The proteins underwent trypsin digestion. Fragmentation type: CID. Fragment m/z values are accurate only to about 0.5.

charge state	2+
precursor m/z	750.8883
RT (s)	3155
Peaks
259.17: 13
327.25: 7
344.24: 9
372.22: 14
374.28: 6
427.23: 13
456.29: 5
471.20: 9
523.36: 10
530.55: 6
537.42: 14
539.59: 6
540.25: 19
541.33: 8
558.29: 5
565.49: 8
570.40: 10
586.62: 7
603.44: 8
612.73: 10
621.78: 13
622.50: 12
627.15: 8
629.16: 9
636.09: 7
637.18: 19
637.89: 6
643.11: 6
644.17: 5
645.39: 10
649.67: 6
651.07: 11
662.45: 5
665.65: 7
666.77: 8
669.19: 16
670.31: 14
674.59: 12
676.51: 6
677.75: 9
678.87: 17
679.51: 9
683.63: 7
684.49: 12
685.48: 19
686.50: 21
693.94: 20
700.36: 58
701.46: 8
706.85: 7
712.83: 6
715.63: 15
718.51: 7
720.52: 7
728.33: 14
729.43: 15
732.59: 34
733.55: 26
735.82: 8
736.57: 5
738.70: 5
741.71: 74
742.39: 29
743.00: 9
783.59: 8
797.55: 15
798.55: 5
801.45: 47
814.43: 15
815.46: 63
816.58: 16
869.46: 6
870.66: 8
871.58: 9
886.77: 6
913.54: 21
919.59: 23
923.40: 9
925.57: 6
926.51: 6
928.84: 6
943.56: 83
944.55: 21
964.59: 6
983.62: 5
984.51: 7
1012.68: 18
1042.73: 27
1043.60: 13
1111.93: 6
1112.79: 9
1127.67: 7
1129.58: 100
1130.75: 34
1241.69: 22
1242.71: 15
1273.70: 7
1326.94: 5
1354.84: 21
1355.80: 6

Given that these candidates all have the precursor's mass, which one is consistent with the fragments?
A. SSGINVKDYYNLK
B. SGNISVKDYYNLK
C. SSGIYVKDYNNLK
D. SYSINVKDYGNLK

Answer: B
The b and y ions that match come to 16 for A, 20 for B, 9 for C and 7 for D.

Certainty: 0.99
Identified fragments:
259.17: b3
344.24: a4
372.22: b4
374.28: y3
537.42: y4
558.29: b6
565.49: y9^2
686.50: b7
700.36: y5
701.46: y5 13C
741.71: parent-18^2
801.45: b8
815.46: y6
816.58: y6 13C
925.57: y7-18
926.51: y7-17
943.56: y7
944.55: y7 13C
964.59: b9
1042.73: y8
1043.60: y8 13C
1127.67: b10
1129.58: y9
1130.75: y9 13C
1241.69: b11
1242.71: y10
1354.84: b12
1355.80: b12 13C